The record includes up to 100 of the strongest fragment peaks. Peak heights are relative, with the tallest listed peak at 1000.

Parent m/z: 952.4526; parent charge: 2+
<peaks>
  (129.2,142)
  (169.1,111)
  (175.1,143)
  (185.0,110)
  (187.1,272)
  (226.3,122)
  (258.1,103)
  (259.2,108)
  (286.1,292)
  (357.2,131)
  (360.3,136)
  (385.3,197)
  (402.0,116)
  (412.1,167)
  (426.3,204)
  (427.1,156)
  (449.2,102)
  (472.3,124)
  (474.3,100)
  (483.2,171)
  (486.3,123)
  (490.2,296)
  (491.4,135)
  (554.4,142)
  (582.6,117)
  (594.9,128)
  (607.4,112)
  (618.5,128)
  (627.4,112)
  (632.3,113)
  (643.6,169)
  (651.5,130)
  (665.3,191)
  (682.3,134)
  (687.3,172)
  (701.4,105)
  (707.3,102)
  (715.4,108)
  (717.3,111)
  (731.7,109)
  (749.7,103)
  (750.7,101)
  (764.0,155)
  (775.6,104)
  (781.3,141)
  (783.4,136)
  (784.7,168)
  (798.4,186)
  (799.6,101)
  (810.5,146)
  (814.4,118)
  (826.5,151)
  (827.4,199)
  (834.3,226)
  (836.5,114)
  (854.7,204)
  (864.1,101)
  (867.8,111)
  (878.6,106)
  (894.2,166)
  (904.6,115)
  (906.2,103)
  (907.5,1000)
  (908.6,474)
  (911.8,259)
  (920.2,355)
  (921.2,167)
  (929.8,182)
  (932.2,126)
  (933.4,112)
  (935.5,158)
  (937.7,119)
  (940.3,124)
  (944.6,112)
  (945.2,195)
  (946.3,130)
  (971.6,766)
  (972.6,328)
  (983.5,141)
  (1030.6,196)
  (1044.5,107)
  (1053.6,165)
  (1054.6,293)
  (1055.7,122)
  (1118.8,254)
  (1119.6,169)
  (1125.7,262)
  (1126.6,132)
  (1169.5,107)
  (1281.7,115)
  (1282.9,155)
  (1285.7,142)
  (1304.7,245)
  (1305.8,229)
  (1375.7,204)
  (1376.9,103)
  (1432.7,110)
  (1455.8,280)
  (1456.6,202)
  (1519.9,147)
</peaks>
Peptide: VADVSGADAFPGAQQPAM(+15.99)R, probability 99%
Chemical formula: C80H126N24O28S
Calculated mass: 1902.8894 Da
Precursor error: +0.6 ppm
Matched intensity: 22%
Cleavages seen: 11 of 18
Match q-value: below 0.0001
Protein match: Thioredoxin domain-containing protein (TGME49_269950, S8EY87)
Position in protein: 446-464
Order taken from the database: V1-D3, A9-F10, G12-Q14, P16-M18
Identified fragments:
m/z 971.6: y9
m/z 972.6: y9+i
m/z 490.2: y4
m/z 286.1: b3
m/z 1304.7: y12
m/z 1305.8: y12+i
m/z 1375.7: y13
m/z 385.3: b4
m/z 1030.6: b11
m/z 687.3: a8
m/z 175.1: y1
m/z 357.2: a4
m/z 618.5: y5
m/z 472.3: b5
m/z 486.3: y9²⁺
m/z 1432.7: y14
m/z 715.4: b8

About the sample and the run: The sample comes from Toxoplasma gondii. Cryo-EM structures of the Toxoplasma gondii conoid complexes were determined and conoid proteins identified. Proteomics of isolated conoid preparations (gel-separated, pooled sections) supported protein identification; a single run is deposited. For digestion, trypsin was used. Mass spectrometer: Orbitrap Eclipse. Fragments were measured at unit resolution, so match them within 0.5 m/z.